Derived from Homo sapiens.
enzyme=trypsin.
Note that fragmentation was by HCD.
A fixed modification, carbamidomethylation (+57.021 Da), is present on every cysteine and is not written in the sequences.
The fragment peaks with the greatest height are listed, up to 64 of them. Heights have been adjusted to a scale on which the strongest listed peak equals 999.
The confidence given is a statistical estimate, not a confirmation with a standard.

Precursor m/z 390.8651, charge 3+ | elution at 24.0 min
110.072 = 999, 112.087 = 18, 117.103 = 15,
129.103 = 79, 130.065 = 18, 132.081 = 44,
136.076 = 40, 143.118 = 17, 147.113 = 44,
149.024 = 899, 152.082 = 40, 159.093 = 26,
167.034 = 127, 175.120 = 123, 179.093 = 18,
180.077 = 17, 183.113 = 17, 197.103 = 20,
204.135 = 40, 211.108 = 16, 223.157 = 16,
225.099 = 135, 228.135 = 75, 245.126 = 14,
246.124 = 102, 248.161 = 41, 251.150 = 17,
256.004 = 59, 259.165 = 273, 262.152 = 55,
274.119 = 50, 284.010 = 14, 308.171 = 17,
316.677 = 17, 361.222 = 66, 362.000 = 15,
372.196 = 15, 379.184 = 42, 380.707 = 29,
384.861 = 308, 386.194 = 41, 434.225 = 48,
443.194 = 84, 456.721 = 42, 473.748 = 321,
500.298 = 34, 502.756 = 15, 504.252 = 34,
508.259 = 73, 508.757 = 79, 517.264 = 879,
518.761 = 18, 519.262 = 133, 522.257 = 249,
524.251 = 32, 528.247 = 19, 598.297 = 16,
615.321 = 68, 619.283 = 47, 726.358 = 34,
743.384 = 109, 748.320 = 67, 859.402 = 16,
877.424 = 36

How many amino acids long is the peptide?
Peptide length = 9 residues.

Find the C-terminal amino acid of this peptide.
Arginine (R)

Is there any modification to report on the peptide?
No, none to report.

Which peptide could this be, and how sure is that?
HSWQDRVSR (very high)

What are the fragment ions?
175.12 y1+, 262.15 y2+, 361.22 y3+, 259.17 y4++, 316.68 y5++, 380.71 y6++, 473.75 y7++, 517.26 y8++, 225.10 b2+, 245.13 y2-NH3+, 500.30 y4-NH3+, 615.32 y5-NH3+, 743.38 y6-NH3+, 372.20 y6-NH3++, 508.26 y8-H2O++, 197.10 a2+, 384.86 prec-H2O+++, 246.12 int. SW-CO, 274.12 int. SW, 110.07 imm. H, 112.09 imm. R-NH3, 159.09 imm. W, 508.76 y8-H2O++ 13C

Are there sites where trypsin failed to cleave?
1 in total, after R6.